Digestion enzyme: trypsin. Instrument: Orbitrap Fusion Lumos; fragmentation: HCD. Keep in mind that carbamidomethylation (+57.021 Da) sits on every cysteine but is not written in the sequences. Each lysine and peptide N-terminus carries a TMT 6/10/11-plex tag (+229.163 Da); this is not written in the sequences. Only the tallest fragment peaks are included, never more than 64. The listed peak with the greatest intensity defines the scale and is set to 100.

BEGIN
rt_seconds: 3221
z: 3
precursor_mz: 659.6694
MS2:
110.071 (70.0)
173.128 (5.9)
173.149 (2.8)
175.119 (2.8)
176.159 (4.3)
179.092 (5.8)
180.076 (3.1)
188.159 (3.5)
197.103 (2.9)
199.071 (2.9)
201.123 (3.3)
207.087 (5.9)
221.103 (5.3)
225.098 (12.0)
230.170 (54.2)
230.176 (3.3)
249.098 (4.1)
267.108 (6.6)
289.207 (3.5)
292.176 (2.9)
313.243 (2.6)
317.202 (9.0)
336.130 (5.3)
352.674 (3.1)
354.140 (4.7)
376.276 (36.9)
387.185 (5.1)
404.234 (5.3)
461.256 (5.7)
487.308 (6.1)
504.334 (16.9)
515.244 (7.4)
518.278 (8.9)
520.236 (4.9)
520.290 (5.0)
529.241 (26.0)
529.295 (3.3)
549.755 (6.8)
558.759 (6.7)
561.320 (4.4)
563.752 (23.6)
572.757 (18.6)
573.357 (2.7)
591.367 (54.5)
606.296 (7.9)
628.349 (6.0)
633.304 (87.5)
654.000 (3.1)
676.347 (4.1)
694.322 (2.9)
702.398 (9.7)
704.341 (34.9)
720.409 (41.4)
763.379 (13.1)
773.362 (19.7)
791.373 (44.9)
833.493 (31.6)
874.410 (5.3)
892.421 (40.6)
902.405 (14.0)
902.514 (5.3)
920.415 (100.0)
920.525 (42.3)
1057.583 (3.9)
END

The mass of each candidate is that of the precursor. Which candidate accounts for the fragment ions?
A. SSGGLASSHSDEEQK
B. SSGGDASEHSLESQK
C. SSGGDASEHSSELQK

Option B: SSGGDASEHSLESQK. Count the b and y ions that match: 7 for A, 18 for B and 16 for C.

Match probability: 99%
Fragment ions:
immonium H: 110.071
int(SL-CO): 173.128
int(HS-CO): 197.103
int(SL): 201.123
int(HS-H2O): 207.087
int(HS): 225.098
tag ion: 230.170
int(EH-H2O): 249.098
int(EH): 267.108
a1: 289.207
b1: 317.202
int(SEH-H2O): 336.130
int(SEH): 354.140
y1: 376.276
b2: 404.234
b3: 461.256
y2-NH3: 487.308
y2: 504.334
b4: 518.278
b9-H2O++: 520.236
y7-H2O++: 520.290
b9++: 529.241
y7++: 529.295
b10-H2O++: 563.752
b10++: 572.757
y3-H2O: 573.357
y3: 591.367
b5: 633.304
parent-NH3+++: 654.000
a6: 676.347
y4-H2O: 702.398
b6: 704.341
y4: 720.409
a7: 763.379
b7-H2O: 773.362
b7: 791.373
y5: 833.493
a8: 892.421
b8-H2O: 902.405
y6-H2O: 902.514
b8: 920.415
y6: 920.525
y7: 1057.583